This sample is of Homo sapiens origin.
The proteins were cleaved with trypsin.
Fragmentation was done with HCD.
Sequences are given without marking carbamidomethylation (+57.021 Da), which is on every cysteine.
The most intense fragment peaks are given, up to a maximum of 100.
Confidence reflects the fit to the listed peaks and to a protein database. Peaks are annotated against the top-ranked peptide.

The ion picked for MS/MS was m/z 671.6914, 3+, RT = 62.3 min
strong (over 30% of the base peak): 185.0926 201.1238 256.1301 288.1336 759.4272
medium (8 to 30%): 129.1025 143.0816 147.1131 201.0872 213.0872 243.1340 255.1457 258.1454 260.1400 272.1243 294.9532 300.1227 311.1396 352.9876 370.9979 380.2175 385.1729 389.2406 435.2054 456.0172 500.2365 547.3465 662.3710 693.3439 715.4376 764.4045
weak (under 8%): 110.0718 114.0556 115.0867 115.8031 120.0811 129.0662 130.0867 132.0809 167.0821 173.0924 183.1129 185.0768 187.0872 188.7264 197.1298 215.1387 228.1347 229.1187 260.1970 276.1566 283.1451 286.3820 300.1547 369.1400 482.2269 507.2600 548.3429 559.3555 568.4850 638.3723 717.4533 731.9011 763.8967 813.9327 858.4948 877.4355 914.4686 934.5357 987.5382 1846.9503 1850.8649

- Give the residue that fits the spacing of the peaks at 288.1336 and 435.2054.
  gap=147.0718; residue=phenylalanine (F); residue mass=147.0684

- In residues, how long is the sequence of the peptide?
  A total of 17 residues.

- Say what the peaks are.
  147.1131 (y1+), 260.1970 (y2+), 547.3465 (y5+), 662.3710 (y6+), 759.4272 (y7+), 380.2175 (y7++), 858.4948 (y8+), 987.5382 (y9+), 288.1336 (b2+), 435.2054 (b3+), 129.1025 (y1-H2O+), 130.0867 (y1-NH3+), 693.3439 (b5-H2O+), 260.1400 (a2+), 500.2365 (int. PDSSI), 120.0811 (immonium F)

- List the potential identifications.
  TWFYITTIEVPDSSILK [0.99]

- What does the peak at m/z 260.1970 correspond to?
  m/z 260.1970, ion y2+, the last 2 residues (LK), charge 1+.

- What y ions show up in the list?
  y1, y2, y5, y6, y7, y8 and y9.

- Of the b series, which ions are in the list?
  b2 and b3.